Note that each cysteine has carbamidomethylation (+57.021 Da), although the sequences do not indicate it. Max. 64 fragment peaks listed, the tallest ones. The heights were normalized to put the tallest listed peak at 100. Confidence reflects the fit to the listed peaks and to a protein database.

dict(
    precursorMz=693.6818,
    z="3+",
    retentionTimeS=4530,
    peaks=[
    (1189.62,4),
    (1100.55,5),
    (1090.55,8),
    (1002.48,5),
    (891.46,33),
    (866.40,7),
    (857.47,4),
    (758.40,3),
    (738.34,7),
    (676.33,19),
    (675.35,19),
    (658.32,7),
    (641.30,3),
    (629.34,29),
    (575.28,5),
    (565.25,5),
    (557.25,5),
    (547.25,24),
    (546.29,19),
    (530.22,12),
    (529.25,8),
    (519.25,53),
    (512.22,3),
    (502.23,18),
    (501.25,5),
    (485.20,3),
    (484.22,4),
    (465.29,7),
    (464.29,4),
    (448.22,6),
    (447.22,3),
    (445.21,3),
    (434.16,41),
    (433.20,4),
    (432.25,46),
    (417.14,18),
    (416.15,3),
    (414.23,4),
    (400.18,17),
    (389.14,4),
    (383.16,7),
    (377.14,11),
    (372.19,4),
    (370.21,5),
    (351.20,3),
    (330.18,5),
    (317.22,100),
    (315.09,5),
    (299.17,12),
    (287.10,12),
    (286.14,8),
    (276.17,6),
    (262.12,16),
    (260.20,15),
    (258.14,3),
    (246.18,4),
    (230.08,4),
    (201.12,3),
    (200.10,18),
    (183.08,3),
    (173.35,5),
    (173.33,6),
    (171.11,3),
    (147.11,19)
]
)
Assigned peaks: y6+ = 738.34; y7+ = 866.40; y2+ = 276.17; y5+ = 575.28; b11+ = 1100.55; b9+ = 857.47; b8+ = 758.40
Best candidate: KAAIGDTTVQDIQYSPDTR - 80%
Observed mass: 2078.024 Da

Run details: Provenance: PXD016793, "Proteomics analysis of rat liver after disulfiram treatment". organism=Rattus norvegicus. Experimental condition: strain: Sprague-Dawley; material: liver; treatment: disulfiram; dose: 100 mg/kg body weight; medium: standard diet; time: 12 weeks. The digesting enzyme was trypsin. The fragmentation method was HCD, and the measurements were made on Q Exactive.